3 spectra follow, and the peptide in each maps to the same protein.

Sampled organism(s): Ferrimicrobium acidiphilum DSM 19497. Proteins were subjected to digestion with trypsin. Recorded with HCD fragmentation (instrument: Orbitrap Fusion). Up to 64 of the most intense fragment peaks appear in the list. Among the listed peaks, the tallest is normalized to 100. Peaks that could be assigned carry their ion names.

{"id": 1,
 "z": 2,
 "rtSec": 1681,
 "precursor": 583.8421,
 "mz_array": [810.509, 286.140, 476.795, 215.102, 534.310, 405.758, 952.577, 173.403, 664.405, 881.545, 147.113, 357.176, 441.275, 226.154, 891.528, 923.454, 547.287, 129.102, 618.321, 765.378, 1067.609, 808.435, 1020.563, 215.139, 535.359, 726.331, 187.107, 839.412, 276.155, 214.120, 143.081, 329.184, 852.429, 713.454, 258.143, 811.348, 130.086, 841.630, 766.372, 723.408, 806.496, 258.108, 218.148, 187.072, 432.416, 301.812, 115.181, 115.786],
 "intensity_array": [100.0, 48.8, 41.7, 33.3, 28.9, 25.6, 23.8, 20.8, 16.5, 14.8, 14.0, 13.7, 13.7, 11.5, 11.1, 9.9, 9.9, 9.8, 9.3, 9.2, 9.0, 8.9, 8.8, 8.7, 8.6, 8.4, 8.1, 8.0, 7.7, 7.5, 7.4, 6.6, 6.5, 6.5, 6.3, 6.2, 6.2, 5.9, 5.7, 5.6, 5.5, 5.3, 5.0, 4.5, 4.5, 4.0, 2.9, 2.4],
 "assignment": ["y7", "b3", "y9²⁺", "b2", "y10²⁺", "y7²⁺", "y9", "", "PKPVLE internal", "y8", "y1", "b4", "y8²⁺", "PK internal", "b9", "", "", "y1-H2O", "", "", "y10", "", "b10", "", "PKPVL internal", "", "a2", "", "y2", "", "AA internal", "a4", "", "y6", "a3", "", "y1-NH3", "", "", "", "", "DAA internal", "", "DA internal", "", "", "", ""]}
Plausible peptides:
1) VDAAPKPVLEK (0.99)

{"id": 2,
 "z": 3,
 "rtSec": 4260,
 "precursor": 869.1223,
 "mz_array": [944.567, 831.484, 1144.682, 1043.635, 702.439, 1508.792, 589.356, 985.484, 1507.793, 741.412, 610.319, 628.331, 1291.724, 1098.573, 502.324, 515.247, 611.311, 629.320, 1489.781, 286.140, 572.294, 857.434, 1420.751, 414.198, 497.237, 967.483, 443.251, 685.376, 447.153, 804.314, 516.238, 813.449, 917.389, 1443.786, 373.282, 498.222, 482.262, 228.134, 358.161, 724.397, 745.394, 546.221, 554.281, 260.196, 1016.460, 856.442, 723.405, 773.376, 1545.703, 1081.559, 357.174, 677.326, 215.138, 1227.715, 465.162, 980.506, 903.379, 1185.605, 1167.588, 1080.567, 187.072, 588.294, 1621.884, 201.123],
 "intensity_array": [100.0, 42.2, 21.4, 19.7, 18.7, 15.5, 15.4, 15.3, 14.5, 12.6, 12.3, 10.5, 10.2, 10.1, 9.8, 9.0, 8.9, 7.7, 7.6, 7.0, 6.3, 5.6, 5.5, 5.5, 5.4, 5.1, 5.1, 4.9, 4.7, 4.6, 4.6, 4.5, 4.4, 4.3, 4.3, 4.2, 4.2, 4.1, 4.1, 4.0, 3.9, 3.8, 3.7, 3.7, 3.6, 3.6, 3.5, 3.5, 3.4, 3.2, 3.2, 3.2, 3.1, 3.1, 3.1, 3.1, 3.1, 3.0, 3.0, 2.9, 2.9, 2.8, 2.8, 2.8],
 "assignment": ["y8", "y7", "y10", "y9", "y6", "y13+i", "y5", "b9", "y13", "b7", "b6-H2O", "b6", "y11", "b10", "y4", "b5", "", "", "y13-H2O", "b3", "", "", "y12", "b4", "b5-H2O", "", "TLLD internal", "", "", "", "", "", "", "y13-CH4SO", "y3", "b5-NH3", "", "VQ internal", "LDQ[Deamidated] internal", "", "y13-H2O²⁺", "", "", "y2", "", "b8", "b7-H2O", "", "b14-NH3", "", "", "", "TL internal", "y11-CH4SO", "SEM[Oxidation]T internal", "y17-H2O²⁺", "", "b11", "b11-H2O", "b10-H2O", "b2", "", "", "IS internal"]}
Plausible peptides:
1) ADVQTLLDQ[Deamidated]ISEM[Oxidation]TVIELSELLK (0.98)

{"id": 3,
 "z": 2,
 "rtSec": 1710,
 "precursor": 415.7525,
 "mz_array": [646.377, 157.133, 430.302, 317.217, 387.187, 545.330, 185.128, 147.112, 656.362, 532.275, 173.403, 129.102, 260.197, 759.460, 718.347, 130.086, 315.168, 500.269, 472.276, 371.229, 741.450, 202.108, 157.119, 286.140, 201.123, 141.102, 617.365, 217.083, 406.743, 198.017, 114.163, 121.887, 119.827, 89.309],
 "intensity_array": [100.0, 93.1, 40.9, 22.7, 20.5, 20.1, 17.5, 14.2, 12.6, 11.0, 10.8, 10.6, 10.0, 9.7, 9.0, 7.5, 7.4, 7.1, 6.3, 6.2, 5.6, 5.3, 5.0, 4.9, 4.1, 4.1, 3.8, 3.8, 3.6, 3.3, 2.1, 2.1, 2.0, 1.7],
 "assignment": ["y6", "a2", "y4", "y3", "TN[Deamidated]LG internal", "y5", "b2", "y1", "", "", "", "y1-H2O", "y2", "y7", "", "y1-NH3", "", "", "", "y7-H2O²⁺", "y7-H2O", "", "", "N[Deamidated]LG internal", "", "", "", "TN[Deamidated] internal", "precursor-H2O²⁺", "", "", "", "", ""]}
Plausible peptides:
1) ALTN[Deamidated]LGLK (0.99)

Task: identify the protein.
Large ribosomal subunit protein bL12 (rplL, A0A0D8FXJ3).

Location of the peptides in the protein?
ADVQTLLDQISEMTVIELSELLK (2-24), ALTNLGLK (84-91), VDAAPKPVLEK (97-107).

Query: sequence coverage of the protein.
Sequence coverage is 32% (42 of 130 residues).